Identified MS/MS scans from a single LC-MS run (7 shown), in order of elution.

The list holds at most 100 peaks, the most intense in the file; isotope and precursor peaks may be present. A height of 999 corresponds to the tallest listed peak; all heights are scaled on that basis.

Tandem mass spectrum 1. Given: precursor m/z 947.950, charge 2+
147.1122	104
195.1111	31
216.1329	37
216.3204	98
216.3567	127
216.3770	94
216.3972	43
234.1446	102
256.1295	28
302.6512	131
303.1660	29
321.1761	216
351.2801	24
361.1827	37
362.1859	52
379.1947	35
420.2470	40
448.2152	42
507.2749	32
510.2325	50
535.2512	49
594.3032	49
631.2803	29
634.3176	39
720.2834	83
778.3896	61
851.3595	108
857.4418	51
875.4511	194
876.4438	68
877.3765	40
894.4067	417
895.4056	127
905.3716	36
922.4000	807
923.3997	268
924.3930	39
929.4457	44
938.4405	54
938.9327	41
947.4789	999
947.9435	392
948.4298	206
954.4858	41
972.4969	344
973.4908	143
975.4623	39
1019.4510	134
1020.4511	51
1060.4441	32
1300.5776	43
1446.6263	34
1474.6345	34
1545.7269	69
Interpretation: RGESGSGYGAPPPSSSVSSK via the M+1 peak, almost certain
PTMs: none; Monoisotopic mass: 1892.8864 Da; Matched intensity: 54%
Assigned peaks: 147.1122 (y1); 234.1446 (y2); 321.1761 (y3); 420.2470 (y4); 507.2749 (y5); 594.3032 (y6); 778.3896 (y8); 875.4511 (y9); 972.4969 (y10); 631.2803 (b7); 851.3595 (b9); 922.4000 (b10); 1019.4510 (b11); 510.2325 (b11++); 1300.5776 (b14); 1474.6345 (b16); 216.1329 (y2-H2O); 303.1660 (y3-H2O); 857.4418 (y9-H2O); 954.4858 (y10-H2O); 905.3716 (b10-NH3); 894.4067 (a10); 938.4405 (precursor-H2O++); 195.1111 (int. PP); 379.1947 (int. PPPS); 895.4056 (a10 isotope); 923.3997 (b10 isotope); 1020.4511 (b11 isotope)

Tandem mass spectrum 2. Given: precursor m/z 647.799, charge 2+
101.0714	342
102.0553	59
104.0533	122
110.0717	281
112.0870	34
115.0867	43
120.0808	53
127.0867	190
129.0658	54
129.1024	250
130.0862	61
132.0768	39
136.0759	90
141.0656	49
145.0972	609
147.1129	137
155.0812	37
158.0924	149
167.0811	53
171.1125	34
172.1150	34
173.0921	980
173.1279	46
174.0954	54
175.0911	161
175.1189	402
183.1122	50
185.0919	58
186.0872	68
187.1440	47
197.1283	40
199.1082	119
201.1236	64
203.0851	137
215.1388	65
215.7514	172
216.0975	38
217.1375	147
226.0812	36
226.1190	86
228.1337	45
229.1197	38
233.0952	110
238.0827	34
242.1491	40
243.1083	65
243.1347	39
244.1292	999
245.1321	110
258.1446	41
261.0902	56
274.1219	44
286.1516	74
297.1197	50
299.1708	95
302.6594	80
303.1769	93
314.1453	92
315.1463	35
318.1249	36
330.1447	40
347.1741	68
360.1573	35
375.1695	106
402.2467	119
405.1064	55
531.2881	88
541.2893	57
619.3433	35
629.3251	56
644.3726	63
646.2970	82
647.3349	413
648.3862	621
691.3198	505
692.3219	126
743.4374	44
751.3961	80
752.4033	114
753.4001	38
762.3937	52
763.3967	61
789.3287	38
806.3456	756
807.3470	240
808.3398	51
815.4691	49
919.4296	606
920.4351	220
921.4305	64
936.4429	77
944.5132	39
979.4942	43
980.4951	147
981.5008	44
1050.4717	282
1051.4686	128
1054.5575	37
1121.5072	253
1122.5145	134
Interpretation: TAAMIDC[+57.0215]EVQR via the M+1 peak, almost certain
PTMs: carbamidomethylation on C7; Monoisotopic mass: 1292.5853 Da; Matched intensity: 62%
Assigned peaks: 175.1189 (y1); 303.1769 (y2); 402.2467 (y3); 531.2881 (y4); 691.3198 (y5); 806.3456 (y6); 919.4296 (y7); 1050.4717 (y8); 1121.5072 (y9); 173.0921 (b2); 244.1292 (b3); 375.1695 (b4); 158.0924 (y1-NH3); 286.1516 (y2-NH3); 155.0812 (b2-H2O); 226.1190 (b3-H2O); 145.0972 (a2); 347.1741 (a4); 175.0911 (int. AM-CO); 201.1236 (int. ID-CO); 203.0851 (int. AM); 217.1375 (int. MI-CO); 228.1337 (int. VQ); 229.1197 (int. ID); 245.1321 (int. MI); 274.1219 (int. AAM); 360.1573 (int. MID); 405.1064 (int. DC[+57.0215]E); 101.0714 (immonium Q); 102.0553 (immonium E); 104.0533 (immonium M); 112.0870 (immonium R-NH3); 174.0954 (b2 isotope); 692.3219 (y5 isotope); 807.3470 (y6 isotope); 920.4351 (y7 isotope); 921.4305 (y7 2nd isotope); 1051.4686 (y8 isotope); 1122.5145 (y9 isotope)

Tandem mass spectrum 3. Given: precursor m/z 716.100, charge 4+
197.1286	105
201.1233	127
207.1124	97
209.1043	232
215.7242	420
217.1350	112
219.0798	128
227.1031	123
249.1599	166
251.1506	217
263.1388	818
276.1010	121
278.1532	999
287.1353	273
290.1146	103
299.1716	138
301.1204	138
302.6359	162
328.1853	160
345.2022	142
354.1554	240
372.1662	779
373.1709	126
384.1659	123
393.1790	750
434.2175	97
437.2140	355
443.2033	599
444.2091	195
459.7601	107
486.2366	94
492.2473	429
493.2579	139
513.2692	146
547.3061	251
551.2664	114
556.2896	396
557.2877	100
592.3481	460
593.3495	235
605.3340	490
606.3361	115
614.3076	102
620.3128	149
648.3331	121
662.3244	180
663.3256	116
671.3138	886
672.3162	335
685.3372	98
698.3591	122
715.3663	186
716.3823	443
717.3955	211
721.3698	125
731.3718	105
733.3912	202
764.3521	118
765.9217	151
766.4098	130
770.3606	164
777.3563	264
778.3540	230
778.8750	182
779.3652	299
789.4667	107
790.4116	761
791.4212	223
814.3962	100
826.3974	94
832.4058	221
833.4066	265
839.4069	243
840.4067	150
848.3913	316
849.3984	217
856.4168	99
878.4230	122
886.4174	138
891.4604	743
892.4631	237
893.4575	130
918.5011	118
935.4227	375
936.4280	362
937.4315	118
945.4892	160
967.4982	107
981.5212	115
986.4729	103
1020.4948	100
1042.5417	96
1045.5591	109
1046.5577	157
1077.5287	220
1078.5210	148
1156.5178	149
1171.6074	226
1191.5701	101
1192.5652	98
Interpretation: AYHAIDPAKNWTMGINGETGQLVDMK via the M+1 peak, highly likely
PTMs: none; Monoisotopic mass: 2859.3684 Da; Matched intensity: 50%
Assigned peaks: 278.1532 (y2); 393.1790 (y3); 492.2473 (y4); 605.3340 (y5); 733.3912 (y6); 790.4116 (y7); 891.4604 (y8); 1020.4948 (y9); 1077.5287 (y10); 1191.5701 (y11); 372.1662 (b3); 443.2033 (b4); 556.2896 (b5); 671.3138 (b6); 839.4069 (b8); 967.4982 (b9); 778.8750 (b14++); 614.3076 (b17+++); 354.1554 (b3-H2O); 770.3606 (b14-NH3++); 826.3974 (b15-H2O++); 207.1124 (a2); 209.1043 (int. HA); 287.1353 (int. TGQ); 290.1146 (int. TMG); 299.1716 (int. GQL); 328.1853 (int. LVD); 437.2140 (int. HAID); 698.3591 (int. PAKNWT); 373.1709 (b3 isotope); 444.2091 (b4 isotope); 557.2877 (b5 isotope); 606.3361 (y5 isotope); 672.3162 (b6 isotope); 791.4212 (y7 isotope); 840.4067 (b8 isotope); 892.4631 (y8 isotope); 1192.5652 (y11 isotope)

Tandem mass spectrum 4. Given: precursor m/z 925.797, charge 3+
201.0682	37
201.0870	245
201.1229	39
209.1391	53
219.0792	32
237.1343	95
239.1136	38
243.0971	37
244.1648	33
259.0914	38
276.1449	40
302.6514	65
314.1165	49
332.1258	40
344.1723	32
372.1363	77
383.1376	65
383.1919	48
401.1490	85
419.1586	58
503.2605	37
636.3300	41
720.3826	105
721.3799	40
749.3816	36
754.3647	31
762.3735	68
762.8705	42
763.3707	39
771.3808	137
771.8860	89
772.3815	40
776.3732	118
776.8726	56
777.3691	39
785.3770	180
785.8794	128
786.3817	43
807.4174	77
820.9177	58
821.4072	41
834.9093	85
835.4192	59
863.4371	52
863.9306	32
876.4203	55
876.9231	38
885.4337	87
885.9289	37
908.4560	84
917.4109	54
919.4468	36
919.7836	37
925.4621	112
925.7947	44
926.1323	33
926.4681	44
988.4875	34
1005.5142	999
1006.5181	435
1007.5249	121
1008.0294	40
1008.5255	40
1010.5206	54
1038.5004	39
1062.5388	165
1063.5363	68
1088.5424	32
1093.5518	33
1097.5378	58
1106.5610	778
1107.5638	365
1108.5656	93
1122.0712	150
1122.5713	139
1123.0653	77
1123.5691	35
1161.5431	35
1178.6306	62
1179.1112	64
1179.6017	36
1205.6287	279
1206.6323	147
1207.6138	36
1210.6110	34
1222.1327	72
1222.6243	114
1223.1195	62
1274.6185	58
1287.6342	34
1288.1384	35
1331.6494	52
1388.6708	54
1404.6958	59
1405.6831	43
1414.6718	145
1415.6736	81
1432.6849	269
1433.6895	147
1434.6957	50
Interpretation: EAMSLGGDRPFLGTHVTPTSPYVWR via the M+1 peak, almost certain
PTMs: none; Monoisotopic mass: 2773.3646 Da; Matched intensity: 80%
Assigned peaks: 720.3826 (y5); 807.4174 (y6); 908.4560 (y7); 1005.5142 (y8); 503.2605 (y8++); 1106.5610 (y9); 1205.6287 (y10); 1093.5518 (y19++); 1122.0712 (y20++); 1222.1327 (y22++); 1287.6342 (y23++); 201.0870 (b2); 332.1258 (b3); 419.1586 (b4); 917.4109 (b9); 1161.5431 (b11); 1274.6185 (b12); 1331.6494 (b13); 1432.6849 (b14); 785.3770 (b15++); 834.9093 (b16++); 885.4337 (b17++); 344.1723 (y2-NH3); 988.4875 (y8-NH3); 1088.5424 (y9-H2O); 314.1165 (b3-H2O); 401.1490 (b4-H2O); 1414.6718 (b14-H2O); 776.3732 (b15-H2O++); 876.4203 (b17-H2O++); 1404.6958 (a14); 919.4468 (precursor-H2O+++); 925.4621 (precursor+++); 201.0682 (int. MS-H2O); 201.1229 (int. SL); 209.1391 (int. HV-CO); 219.0792 (int. MS); 237.1343 (int. HV); 239.1136 (int. TH); 383.1919 (int. PTSP); 721.3799 (y5 isotope); 776.8726 (b15-H2O++ isotope); 777.3691 (b15-H2O++ 2nd isotope); 785.8794 (b15++ isotope); 786.3817 (b15++ 2nd isotope); 876.9231 (b17-H2O++ isotope); 885.9289 (b17++ isotope); 919.7836 (precursor-H2O+++ isotope); 925.7947 (precursor+++ isotope); 926.1323 (precursor+++ 2nd isotope); 926.4681 (precursor+++ 3rd isotope); 1006.5181 (y8 isotope); 1007.5249 (y8 2nd isotope); 1008.5255 (y8 3rd isotope); 1107.5638 (y9 isotope); 1108.5656 (y9 2nd isotope); 1122.5713 (y20++ isotope); 1123.0653 (y20++ 2nd isotope); 1123.5691 (y20++ 3rd isotope); 1206.6323 (y10 isotope); 1222.6243 (y22++ isotope); 1223.1195 (y22++ 2nd isotope); 1288.1384 (y23++ isotope); 1415.6736 (b14-H2O isotope); 1433.6895 (b14 isotope); 1434.6957 (b14 2nd isotope)

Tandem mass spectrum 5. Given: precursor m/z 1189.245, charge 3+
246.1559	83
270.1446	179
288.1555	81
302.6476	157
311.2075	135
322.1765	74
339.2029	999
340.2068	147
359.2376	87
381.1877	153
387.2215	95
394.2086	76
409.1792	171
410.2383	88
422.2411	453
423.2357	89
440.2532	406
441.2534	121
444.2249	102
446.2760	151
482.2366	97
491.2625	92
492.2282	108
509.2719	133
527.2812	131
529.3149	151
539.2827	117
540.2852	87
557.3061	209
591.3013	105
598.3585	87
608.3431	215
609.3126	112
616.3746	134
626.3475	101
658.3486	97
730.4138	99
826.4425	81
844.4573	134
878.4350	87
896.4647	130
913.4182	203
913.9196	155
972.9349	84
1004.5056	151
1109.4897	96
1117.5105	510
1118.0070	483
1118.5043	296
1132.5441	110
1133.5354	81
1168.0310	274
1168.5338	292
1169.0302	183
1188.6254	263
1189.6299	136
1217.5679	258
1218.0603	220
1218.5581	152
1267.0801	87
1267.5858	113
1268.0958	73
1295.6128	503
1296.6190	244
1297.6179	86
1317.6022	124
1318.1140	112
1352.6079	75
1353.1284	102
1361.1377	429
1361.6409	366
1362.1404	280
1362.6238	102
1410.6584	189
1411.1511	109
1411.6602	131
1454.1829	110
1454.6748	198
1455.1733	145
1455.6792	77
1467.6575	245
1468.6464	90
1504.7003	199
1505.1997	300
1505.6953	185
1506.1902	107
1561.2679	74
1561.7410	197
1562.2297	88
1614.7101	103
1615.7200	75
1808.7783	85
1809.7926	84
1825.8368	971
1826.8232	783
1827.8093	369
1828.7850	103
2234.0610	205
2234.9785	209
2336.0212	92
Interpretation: AFPQLTSVSTVVTPSSHPNFGDYQC[+57.0215]NNGLSLAR via the M+1 peak, almost certain
PTMs: carbamidomethylation on C25; Monoisotopic mass: 3563.7103 Da; Matched intensity: 69%
Assigned peaks: 246.1559 (y2); 359.2376 (y3); 446.2760 (y4); 616.3746 (y6); 730.4138 (y7); 1004.5056 (y9); 1132.5441 (y10); 1295.6128 (y11); 1410.6584 (y12); 1467.6575 (y13); 1614.7101 (y14); 1825.8368 (y16); 913.4182 (y16++); 1117.5105 (y20++); 1168.0310 (y21++); 1217.5679 (y22++); 1267.0801 (y23++); 1317.6022 (y24++); 1454.1829 (y27++); 1504.7003 (y28++); 1561.2679 (y29++); 444.2249 (b4); 557.3061 (b5); 658.3486 (b6); 844.4573 (b8); 1361.1377 (b25++); 598.3585 (y6-H2O); 1808.7783 (y16-NH3); 972.9349 (y17-H2O++); 826.4425 (b8-H2O); 1352.6079 (b25-NH3++); 529.3149 (a5); 270.1446 (int. TSV-H2O); 288.1555 (int. TSV); 339.2029 (int. PQL); 387.2215 (int. VSTV); 440.2532 (int. PQLT); 527.2812 (int. PQLTS); 626.3475 (int. PQLTSV); 340.2068 (int. PQL isotope); 441.2534 (int. PQLT isotope); 913.9196 (y16++ isotope); 1118.0070 (y20++ isotope); 1118.5043 (y20++ 2nd isotope); 1168.5338 (y21++ isotope); 1169.0302 (y21++ 2nd isotope); 1218.0603 (y22++ isotope); 1218.5581 (y22++ 2nd isotope); 1267.5858 (y23++ isotope); 1268.0958 (y23++ 2nd isotope); 1296.6190 (y11 isotope); 1297.6179 (y11 2nd isotope); 1318.1140 (y24++ isotope); 1361.6409 (b25++ isotope); 1362.1404 (b25++ 2nd isotope); 1411.6602 (y12 isotope); 1454.6748 (y27++ isotope); 1455.1733 (y27++ 2nd isotope); 1455.6792 (y27++ 3rd isotope); 1505.1997 (y28++ isotope); 1505.6953 (y28++ 2nd isotope); 1506.1902 (y28++ 3rd isotope); 1615.7200 (y14 isotope); 1809.7926 (y16-NH3 isotope)

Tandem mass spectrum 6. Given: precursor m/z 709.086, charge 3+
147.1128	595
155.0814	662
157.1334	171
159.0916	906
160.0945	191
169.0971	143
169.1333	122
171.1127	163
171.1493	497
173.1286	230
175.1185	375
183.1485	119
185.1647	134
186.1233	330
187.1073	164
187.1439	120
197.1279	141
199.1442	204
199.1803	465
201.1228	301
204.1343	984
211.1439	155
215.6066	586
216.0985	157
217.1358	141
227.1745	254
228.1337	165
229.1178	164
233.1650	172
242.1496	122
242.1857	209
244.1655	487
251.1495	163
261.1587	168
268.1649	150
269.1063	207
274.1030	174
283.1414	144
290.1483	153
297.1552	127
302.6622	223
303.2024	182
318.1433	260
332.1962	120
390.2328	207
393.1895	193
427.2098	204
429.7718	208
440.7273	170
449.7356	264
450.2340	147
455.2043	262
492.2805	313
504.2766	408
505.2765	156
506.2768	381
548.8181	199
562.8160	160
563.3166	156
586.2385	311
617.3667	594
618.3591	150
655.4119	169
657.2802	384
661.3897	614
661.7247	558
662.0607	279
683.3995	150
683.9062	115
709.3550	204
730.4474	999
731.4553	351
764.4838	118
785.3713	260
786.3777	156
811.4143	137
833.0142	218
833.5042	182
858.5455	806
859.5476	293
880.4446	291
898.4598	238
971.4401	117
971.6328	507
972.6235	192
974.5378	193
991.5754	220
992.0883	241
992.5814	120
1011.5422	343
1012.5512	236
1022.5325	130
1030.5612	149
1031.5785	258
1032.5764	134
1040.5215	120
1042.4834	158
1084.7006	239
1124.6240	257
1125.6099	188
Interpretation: AAPGYHMAKLIIKLINSVGK via the M+1 peak, almost certain
PTMs: none; Monoisotopic mass: 2123.2289 Da; Matched intensity: 39%
Assigned peaks: 147.1128 (y1); 204.1343 (y2); 303.2024 (y3); 390.2328 (y4); 504.2766 (y5); 617.3667 (y6); 730.4474 (y7); 858.5455 (y8); 429.7718 (y8++); 971.6328 (y9); 1084.7006 (y10); 764.4838 (y14++); 833.0142 (y15++); 991.5754 (y18++); 661.3897 (y18+++); 297.1552 (b4); 1040.5215 (b10); 186.1233 (y2-H2O); 187.1073 (y2-NH3); 1022.5325 (b10-H2O); 318.1433 (int. PGY); 455.2043 (int. PGYH); 657.2802 (int. PGYHMA); 505.2765 (y5 isotope); 661.7247 (y18+++ isotope); 662.0607 (y18+++ 2nd isotope); 731.4553 (y7 isotope); 859.5476 (y8 isotope)

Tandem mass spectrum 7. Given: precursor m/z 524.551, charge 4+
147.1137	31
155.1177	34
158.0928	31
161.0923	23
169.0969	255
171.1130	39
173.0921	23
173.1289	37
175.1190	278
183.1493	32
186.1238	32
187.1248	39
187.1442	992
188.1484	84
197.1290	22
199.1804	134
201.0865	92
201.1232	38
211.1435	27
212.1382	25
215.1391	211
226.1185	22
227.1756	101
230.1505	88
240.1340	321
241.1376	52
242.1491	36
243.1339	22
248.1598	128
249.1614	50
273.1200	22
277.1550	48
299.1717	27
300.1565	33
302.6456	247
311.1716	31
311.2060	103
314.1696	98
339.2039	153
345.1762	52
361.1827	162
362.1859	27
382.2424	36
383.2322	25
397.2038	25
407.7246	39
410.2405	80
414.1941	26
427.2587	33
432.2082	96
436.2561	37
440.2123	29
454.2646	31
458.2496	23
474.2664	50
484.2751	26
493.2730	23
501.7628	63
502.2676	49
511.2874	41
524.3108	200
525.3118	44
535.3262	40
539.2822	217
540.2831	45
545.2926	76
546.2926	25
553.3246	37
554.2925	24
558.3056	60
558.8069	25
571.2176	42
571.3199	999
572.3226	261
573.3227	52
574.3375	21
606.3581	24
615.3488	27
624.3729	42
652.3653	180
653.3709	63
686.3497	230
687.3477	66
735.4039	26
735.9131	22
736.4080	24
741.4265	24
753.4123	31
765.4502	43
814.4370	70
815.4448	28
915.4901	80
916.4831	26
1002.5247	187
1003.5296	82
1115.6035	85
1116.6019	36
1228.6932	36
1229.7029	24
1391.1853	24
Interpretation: TLPAAVAELLLSTKDPLADR via the M+1 peak, almost certain
PTMs: none; Monoisotopic mass: 2093.1732 Da; Matched intensity: 79%
Assigned peaks: 175.1190 (y1); 361.1827 (y3); 474.2664 (y4); 571.3199 (y5); 686.3497 (y6); 814.4370 (y7); 407.7246 (y7++); 915.4901 (y8); 458.2496 (y8++); 1002.5247 (y9); 501.7628 (y9++); 1115.6035 (y10); 558.3056 (y10++); 1228.6932 (y11); 410.2405 (y11+++); 215.1391 (b2); 383.2322 (b4); 454.2646 (b5); 624.3729 (b7); 753.4123 (b8); 158.0928 (y1-NH3); 273.1200 (y2-NH3); 554.2925 (y5-NH3); 277.1550 (y5-H2O++); 197.1290 (b2-H2O); 436.2561 (b5-H2O); 535.3262 (b6-H2O); 606.3581 (b7-H2O); 735.4039 (b8-H2O); 187.1442 (a2); 169.0969 (int. PA); 171.1130 (int. AV); 173.0921 (int. AE-CO); 173.1289 (int. LS-CO); 183.1493 (int. LP-CO); 199.1804 (int. LL-CO); 201.0865 (int. AE); 201.1232 (int. LS); 211.1435 (int. LP); 212.1382 (int. TK-H2O); 227.1756 (int. LL); 230.1505 (int. TK); 240.1340 (int. PAA); 242.1491 (int. AAV); 243.1339 (int. EL); 300.1565 (int. VAE); 314.1696 (int. AEL); 339.2039 (int. PAAV); 345.1762 (int. TKD); 427.2587 (int. AELL); 432.2082 (int. STKD); 539.2822 (int. PAAVAE); 188.1484 (a2 isotope); 241.1376 (int. PAA isotope); 362.1859 (y3 isotope); 502.2676 (y9++ isotope); 540.2831 (int. PAAVAE isotope); 558.8069 (y10++ isotope); 572.3226 (y5 isotope); 573.3227 (y5 2nd isotope); 687.3477 (y6 isotope); 736.4080 (b8-H2O isotope); 815.4448 (y7 isotope); 1003.5296 (y9 isotope); 1116.6019 (y10 isotope); 1229.7029 (y11 isotope)

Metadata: The sample under study is from Echinococcus multilocularis. Sample details: material: metacestode vesicle tissue; method: nanoLC C18, Q Exactive, data-dependent label-free. The protein sample was treated with trypsin for digestion. Which fragmentation method? HCD.